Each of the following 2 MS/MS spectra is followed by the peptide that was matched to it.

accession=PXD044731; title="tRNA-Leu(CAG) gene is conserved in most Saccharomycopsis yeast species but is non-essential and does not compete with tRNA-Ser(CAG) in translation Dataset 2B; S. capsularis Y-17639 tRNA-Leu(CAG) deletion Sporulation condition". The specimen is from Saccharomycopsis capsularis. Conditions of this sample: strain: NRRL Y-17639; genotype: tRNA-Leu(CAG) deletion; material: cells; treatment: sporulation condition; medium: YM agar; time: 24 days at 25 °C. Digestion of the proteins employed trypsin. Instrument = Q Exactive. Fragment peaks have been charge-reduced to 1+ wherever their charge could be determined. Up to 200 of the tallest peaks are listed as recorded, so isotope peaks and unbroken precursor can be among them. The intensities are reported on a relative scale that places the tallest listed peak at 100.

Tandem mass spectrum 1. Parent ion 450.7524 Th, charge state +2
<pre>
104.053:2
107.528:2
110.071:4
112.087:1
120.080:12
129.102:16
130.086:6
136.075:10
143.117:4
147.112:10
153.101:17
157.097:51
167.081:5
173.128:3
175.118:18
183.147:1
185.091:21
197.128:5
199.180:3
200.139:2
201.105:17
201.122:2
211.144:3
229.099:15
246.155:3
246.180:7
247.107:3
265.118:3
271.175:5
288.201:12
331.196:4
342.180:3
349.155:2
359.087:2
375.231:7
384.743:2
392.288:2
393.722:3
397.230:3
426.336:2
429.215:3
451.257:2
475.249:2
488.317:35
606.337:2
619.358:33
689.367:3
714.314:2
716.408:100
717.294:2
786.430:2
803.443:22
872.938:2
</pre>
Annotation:
y1 +R	175.12
y2 +I	288.20
y3 +S	375.23
y4 +L	488.32
y5 +M	619.36
y6 +P	716.41
y7 +S	803.44
b2 +PS	185.09
y2-NH3	271.18
b2-H2O	167.08
a2	157.10
internal LS-CO	173.13
internal PM-CO	201.11
internal LS	201.12
internal PM	229.10
internal PML	342.18
internal SPML	429.22
immonium M	104.05
immonium R-NH3	112.09
Proposed sequence: PSPMLSIR
Match probability: 99%
Modified residues: none | Bonds covered: 7 of 7

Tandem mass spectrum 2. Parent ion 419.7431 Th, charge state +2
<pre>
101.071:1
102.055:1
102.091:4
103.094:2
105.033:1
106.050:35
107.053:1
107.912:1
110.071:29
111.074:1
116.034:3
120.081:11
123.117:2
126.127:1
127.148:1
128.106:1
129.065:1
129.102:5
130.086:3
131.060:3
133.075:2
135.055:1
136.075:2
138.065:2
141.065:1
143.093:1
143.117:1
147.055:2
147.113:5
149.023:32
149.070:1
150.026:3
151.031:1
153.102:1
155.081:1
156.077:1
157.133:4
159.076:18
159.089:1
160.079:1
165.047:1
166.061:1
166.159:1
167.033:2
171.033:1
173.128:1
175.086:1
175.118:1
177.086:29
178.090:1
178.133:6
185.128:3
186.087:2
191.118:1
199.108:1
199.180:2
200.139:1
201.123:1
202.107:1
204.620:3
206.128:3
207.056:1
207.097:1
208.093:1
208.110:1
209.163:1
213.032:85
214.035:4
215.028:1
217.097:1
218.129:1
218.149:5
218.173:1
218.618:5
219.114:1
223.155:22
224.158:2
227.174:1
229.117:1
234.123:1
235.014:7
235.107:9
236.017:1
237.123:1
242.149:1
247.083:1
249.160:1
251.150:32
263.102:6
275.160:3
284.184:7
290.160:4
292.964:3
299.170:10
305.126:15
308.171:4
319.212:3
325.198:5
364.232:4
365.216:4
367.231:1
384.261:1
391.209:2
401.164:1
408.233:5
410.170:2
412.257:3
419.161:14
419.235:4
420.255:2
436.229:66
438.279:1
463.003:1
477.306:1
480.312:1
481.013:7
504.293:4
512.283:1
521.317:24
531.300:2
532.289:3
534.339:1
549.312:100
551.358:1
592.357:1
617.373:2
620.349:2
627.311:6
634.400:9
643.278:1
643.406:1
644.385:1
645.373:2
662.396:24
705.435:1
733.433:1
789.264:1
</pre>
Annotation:
y1 +S	106.05
y2 +A	177.09
b2 +HI	251.15
b3 +G	308.17
b4 +Q	436.23
b4²⁺	218.62
b5 +L	549.31
b5²⁺	275.16
b6 +L	662.40
b7 +A	733.43
y2-H2O	159.08
b3-H2O	290.16
b5-H2O	531.30
b5-NH3	532.29
b6-H2O	644.39
b6-NH3	645.37
a2	223.16
a4	408.23
a5	521.32
a6	634.40
a7	705.44
internal LA-CO	157.13
internal LA	185.13
internal GQ	186.09
internal LL-CO	199.18
internal LL	227.17
internal QL	242.15
internal IGQ	299.17
internal IGQL	412.26
immonium Q	101.07
immonium H	110.07
y1 iso1	107.05
immonium H iso1	111.07
y2-H2O iso1	160.08
y2 iso1	178.09
a2 iso1	224.16
Proposed sequence: HIGQLLAS
Match probability: 99%
Modified residues: none | Bonds covered: 6 of 7